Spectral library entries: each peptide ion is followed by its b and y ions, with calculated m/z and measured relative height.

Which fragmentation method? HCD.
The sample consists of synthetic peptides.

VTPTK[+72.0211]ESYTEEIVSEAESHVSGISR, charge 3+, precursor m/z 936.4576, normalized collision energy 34
175.1190 ; intensité 90 = y1
201.1234 ; intensité 30 = b2
262.1510 ; intensité 17 = y2
298.1761 ; intensité 7 = b3
378.2116 ; intensité 12 = y7(2+)
399.2238 ; intensité 18 = b4
421.7276 ; intensité 8 = y8(2+)
432.2565 ; intensité 11 = y4
519.2885 ; intensité 34 = y5
521.7675 ; intensité 9 = y10(2+)
618.3569 ; intensité 23 = y6
629.8047 ; intensité 10 = y12(2+)
679.3389 ; intensité 8 = y13(2+)
735.8810 ; intensité 7 = y14(2+)
755.4158 ; intensité 33 = y7
842.4479 ; intensité 32 = y8
915.4474 ; intensité 22 = y17(2+)
971.4905 ; intensité 34 = y9
1040.4951 ; intensité 28 = y19(2+)
1042.5276 ; intensité 34 = y10
1105.0164 ; intensité 18 = y20(2+)
1171.5702 ; intensité 39 = y11
1205.0745 ; intensité 16 = y21(2+)
1258.6022 ; intensité 100 = y12
1304.1246 ; intensité 9 = y23(2+)
1357.6707 ; intensité 51 = y13
1470.7546 ; intensité 21 = y14
1599.7972 ; intensité 9 = y15

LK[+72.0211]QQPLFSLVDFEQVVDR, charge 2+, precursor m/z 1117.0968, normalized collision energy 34
175.1190 ; intensité 68 = y1
290.1459 ; intensité 21 = y2
314.2074 ; intensité 100 = b2
442.2660 ; intensité 53 = b3
488.2827 ; intensité 16 = y4
892.4523 ; intensité 35 = y7
1007.4792 ; intensité 16 = y8
1106.5476 ; intensité 32 = y9
1127.6459 ; intensité 33 = b9
1219.6317 ; intensité 20 = y10
1306.6637 ; intensité 36 = y11
1663.8690 ; intensité 45 = y14

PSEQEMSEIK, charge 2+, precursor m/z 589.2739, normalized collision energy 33
147.1128 ; intensité 56 = y1
185.0921 ; intensité 28 = b2
260.1969 ; intensité 38 = y2
304.1596 ; intensité 4 = y5(2+)
314.1347 ; intensité 12 = b3
389.2395 ; intensité 7 = y3
442.1932 ; intensité 13 = b4
476.2715 ; intensité 26 = y4
497.2315 ; intensité 4 = y8(2+)
571.2358 ; intensité 17 = b5
607.3120 ; intensité 24 = y5
702.2763 ; intensité 10 = b6
736.3546 ; intensité 25 = y6
864.4131 ; intensité 53 = y7
918.3510 ; intensité 13 = b8
993.4557 ; intensité 36 = y8
1080.4878 ; intensité 100 = y9

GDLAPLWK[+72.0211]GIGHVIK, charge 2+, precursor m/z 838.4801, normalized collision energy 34
147.1128 ; intensité 24 = y1
173.0557 ; intensité 8 = b2
260.1969 ; intensité 17 = y2
286.1397 ; intensité 100 = b3
357.1768 ; intensité 14 = b4
359.2653 ; intensité 8 = y3
454.2296 ; intensité 6 = b5
496.3242 ; intensité 11 = y4
553.3456 ; intensité 32 = y5
555.3269 ; intensité 4 = y9(2+)
611.8690 ; intensité 3 = y10(2+)
660.3953 ; intensité 26 = y11(2+)
666.4297 ; intensité 10 = y6
695.9139 ; intensité 3 = y12(2+)
723.4512 ; intensité 58 = y7
923.5673 ; intensité 47 = y8
1109.6466 ; intensité 57 = y9
1222.7307 ; intensité 16 = y10
1319.7834 ; intensité 93 = y11
1390.8206 ; intensité 8 = y12

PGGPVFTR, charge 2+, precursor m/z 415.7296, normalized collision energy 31
155.0815 ; intensité 30 = b2
175.1190 ; intensité 17 = y1
212.1030 ; intensité 20 = b3
261.6554 ; intensité 1 = y4(2+)
309.1557 ; intensité 2 = b4
310.1818 ; intensité 13 = y5(2+)
338.6925 ; intensité 2 = y6(2+)
367.2032 ; intensité 1 = y7(2+)
408.2242 ; intensité 3 = b5
423.2350 ; intensité 15 = y3
522.3035 ; intensité 7 = y4
619.3562 ; intensité 20 = y5
676.3777 ; intensité 35 = y6
733.3992 ; intensité 100 = y7

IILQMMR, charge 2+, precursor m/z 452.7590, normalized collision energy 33
175.1190 ; intensité 18 = y1
227.1754 ; intensité 18 = b2
306.1594 ; intensité 3 = y2
339.6749 ; intensité 1 = y5(2+)
437.1999 ; intensité 12 = y3
565.2585 ; intensité 25 = y4
678.3426 ; intensité 100 = y5
791.4266 ; intensité 23 = y6

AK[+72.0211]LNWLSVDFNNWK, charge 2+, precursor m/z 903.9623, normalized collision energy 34
147.1128 ; intensité 4 = y1
272.1605 ; intensité 100 = b2
333.1921 ; intensité 13 = y2
385.2445 ; intensité 27 = b3
447.2350 ; intensité 16 = y3
499.2875 ; intensité 7 = b4
505.2405 ; intensité 1 = y8(2+)
561.2780 ; intensité 20 = y4
685.3668 ; intensité 14 = b5
708.3464 ; intensité 26 = y5
798.4509 ; intensité 2 = b6
823.3734 ; intensité 27 = y6
885.4828 ; intensité 1 = b7
922.4418 ; intensité 15 = y7
1009.4738 ; intensité 57 = y8
1122.5579 ; intensité 34 = y9
1308.6372 ; intensité 17 = y10
1422.6801 ; intensité 15 = y11
1535.7642 ; intensité 9 = y12

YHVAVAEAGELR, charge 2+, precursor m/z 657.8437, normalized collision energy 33
175.1190 ; intensité 13 = y1
288.2030 ; intensité 12 = y2
301.1295 ; intensité 100 = b2
400.1979 ; intensité 42 = b3
471.2350 ; intensité 10 = b4
474.2671 ; intensité 3 = y4
545.3042 ; intensité 12 = y5
570.3035 ; intensité 4 = b5
576.3120 ; intensité 9 = y11(2+)
674.3468 ; intensité 11 = y6
745.3839 ; intensité 32 = y7
844.4523 ; intensité 28 = y8
915.4894 ; intensité 90 = y9
1014.5579 ; intensité 92 = y10
1151.6167 ; intensité 1 = y11

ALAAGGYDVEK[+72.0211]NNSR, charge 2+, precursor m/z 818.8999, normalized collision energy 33
175.1190 ; intensité 8 = y1
185.1284 ; intensité 67 = b2
256.1656 ; intensité 71 = b3
262.1510 ; intensité 8 = y2
327.2027 ; intensité 5 = b4
376.1939 ; intensité 8 = y3
384.2242 ; intensité 2 = b5
441.2456 ; intensité 4 = b6
490.2368 ; intensité 24 = y4
517.2491 ; intensité 1 = y8(2+)
574.2852 ; intensité 2 = b11(2+)
631.3066 ; intensité 6 = b12(2+)
690.3529 ; intensité 38 = y5
819.3955 ; intensité 38 = y6
918.4639 ; intensité 43 = y7
1033.4908 ; intensité 67 = y8
1196.5542 ; intensité 27 = y9
1253.5757 ; intensité 42 = y10
1310.5972 ; intensité 100 = y11
1381.6343 ; intensité 40 = y12
1452.6714 ; intensité 28 = y13